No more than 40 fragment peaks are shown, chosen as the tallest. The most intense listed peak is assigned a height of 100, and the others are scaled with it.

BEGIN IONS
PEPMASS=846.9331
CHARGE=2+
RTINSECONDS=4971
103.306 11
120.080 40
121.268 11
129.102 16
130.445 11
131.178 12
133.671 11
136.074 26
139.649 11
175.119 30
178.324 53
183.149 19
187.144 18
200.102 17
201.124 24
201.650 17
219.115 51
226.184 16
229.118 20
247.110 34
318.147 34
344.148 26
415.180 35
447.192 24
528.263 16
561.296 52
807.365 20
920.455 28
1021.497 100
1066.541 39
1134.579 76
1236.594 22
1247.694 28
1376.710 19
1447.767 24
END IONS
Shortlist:
- M[Oxidation]VAQLLTLMDGLESR - confident
Theoretical neutral mass: 1691.8586 Da
Cleavages seen: 8 of 14
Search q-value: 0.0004
Observed mass: 1691.852 Da
Order not shown by the fragments: M1-V2, Q4-L5, M9-D10, G11-S14
Interpreted peaks: 175.119 y1 | 561.296 y5 | 807.365 y7 | 920.455 y8 | 1021.497 y9 | 1134.579 y10 | 247.110 b2 | 318.147 b3 | 219.115 a2 | 200.102 AQ internal | 415.180 DGLE internal

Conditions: organism=Methanococcus maripaludis. Sample details: material: Strep-Tactin affinity-purified protein complexes. Peptides were generated by digestion with trypsin. The measurements were made on Orbitrap Fusion Lumos.